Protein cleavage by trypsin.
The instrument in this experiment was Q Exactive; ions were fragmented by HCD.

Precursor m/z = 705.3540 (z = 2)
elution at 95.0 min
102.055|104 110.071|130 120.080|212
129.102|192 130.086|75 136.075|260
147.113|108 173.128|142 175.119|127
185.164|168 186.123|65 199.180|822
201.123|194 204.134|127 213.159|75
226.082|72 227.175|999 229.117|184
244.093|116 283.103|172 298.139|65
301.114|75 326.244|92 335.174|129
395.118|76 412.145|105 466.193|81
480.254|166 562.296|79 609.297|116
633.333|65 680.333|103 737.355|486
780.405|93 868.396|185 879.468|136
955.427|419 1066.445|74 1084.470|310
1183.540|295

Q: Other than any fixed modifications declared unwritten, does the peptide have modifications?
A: None.

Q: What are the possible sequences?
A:
1. ILVESMGAEAFSR (confident)

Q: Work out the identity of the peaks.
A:
y(1): 175.119
y(4): 480.254
y(5): 609.297
y(6): 680.333
y(7): 737.355
y(8): 868.396
y(9): 955.427
y(10): 1084.470
y(11): 1183.540
b(2): 227.175
b(3): 326.244
a(2): 199.180
int(LV-CO): 185.164
int(VE-CO): 201.123
int(LV): 213.159
int(VE): 229.117
immonium E: 102.055
immonium F: 120.080